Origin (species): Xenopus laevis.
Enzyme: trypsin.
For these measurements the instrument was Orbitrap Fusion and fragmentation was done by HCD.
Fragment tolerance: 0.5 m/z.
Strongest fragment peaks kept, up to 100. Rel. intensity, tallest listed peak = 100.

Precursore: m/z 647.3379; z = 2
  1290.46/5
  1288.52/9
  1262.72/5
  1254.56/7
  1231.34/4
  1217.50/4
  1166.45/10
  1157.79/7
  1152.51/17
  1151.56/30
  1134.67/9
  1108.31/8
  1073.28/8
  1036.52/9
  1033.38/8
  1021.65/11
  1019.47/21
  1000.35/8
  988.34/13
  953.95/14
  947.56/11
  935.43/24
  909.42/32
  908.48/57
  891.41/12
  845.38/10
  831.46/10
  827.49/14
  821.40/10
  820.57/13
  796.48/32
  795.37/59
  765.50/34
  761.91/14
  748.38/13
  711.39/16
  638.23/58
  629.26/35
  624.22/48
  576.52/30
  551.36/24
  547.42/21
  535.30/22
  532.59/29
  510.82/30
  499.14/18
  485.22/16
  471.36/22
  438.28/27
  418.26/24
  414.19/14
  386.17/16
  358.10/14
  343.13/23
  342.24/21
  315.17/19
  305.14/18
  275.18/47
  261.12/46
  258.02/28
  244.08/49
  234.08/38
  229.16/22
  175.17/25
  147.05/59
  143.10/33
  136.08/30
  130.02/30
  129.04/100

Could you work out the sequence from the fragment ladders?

The 2+ precursor ion, m/z 647.3379, has neutral mass 1292.661 Da.

y ladder, starting at 19.018 for water plus a proton, read from the C-terminus:
y1 147.05: +128.03 = K/Q
y2 275.18: +128.13 = K/Q
y3 438.28: +163.10 = Y
y4 551.36: +113.08 = L/I
y6 795.37: +244.01 = a gap (could be D + E, or F + P, or L/I + M, or M(+15.99) + P, in either order)
y7 908.48: +113.11 = L/I
y8 1036.52: +128.04 = K/Q
y9 1151.56: +115.04 = D
Between the last y ion and the whole peptide (MH+): 142.11 = perhaps A + A

b ladder, starting at 1.007 for a proton, read from the N-terminus:
b2 143.10: +142.09 = perhaps A + A
b3 258.02: +114.92 = D
b4 386.17: +128.15 = K/Q
b5 499.14: +112.97 = L/I
b 1019.47: +520.33 = a gap, not read here
From the final b ion to the full peptide (MH+, water subtracted): 256.19 = perhaps K/Q + K/Q

The steps fix [142.09 Da]D(K/Q)L[244.01 Da]LY(K/Q)(K/Q), where a mass stands for residues that they leave open. Read L as L or I.

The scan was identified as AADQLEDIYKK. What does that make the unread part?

- AA: calculated 142.074, observed 142.09
- ED: calculated 244.070, observed 244.01
Total: 1292.661 Da calculated, 1292.661 Da from the precursor.

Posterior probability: 99%
Explained peaks: 129.04 (y1-H2O), 136.08 (imm(Y)), 143.10 (b2), 147.05 (y1), 258.02 (b3), 275.18 (y2), 358.10 (a4), 386.17 (b4), 438.28 (y3), 499.14 (b5), 551.36 (y4), 576.52 (y9++), 638.23 (precursor-H2O++), 795.37 (y6), 796.48 (y6 13C), 891.41 (y7-NH3), 908.48 (y7), 909.42 (y7 13C), 1019.47 (b9), 1036.52 (y8), 1151.56 (y9), 1152.51 (y9 13C)